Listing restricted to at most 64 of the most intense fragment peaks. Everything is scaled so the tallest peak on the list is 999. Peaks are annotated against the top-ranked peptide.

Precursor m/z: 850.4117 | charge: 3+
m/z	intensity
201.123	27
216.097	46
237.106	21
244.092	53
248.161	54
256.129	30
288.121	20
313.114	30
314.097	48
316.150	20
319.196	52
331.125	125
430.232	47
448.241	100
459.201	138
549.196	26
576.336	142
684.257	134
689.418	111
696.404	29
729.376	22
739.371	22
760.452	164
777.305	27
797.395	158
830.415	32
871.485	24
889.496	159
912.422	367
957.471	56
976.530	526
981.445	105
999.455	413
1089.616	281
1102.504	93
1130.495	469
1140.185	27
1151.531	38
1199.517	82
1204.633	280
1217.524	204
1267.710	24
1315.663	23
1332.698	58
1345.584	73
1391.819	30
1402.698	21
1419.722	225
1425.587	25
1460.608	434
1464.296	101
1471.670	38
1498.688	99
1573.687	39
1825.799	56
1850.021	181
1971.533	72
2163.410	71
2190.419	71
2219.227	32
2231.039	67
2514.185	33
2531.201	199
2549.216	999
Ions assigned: 2549.216 is prec, 976.530 is y9, 1130.495 is b9, 1460.608 is b12, 999.455 is b8, 912.422 is b7, 1089.616 is y10, 1204.633 is y11, 1419.722 is y13, 1217.524 is b10, 760.452 is y7, 889.496 is y8, 797.395 is b6, 576.336 is y5, 459.201 is b3, 331.125 is SQD internal, 689.418 is y6, 981.445 is b8-18, 448.241 is y4, 1102.504 is a9, 1199.517 is b10-18, 1345.584 is b11, 2231.039 is b19, 1332.698 is y12, 248.161 is y2, 244.092 is QD internal, 319.196 is y3, 430.232 is y4-18, 216.097 is SQ internal, 1573.687 is b13, 1151.531 is b20^2, 313.114 is SQD-18 internal, 201.123 is LS internal, 871.485 is y8-18, 1315.663 is y12-17, 1402.698 is y13-17, 316.150 is LDS internal
Peptide call: [Acetyl]-MERPQLDSMSQDLSEALKEATK
How sure: 0.99
Calculated monoisotopic mass: 2548.2149 Da; Cleavages seen: 16 of 21; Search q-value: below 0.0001; Protein: Heme oxygenase 1 (Hmox1, P06762); Protein positions: 1-22; Observed mass: 2548.213 Da; Residues the ladder does not order: M1-R3, P4-L6, T21-K22

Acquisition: Source species: Rattus norvegicus. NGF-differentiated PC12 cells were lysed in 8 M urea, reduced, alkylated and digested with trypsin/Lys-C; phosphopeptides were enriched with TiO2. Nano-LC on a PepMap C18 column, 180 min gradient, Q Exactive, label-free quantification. The digest was prepared with trypsin. Instrument of acquisition: Q Exactive.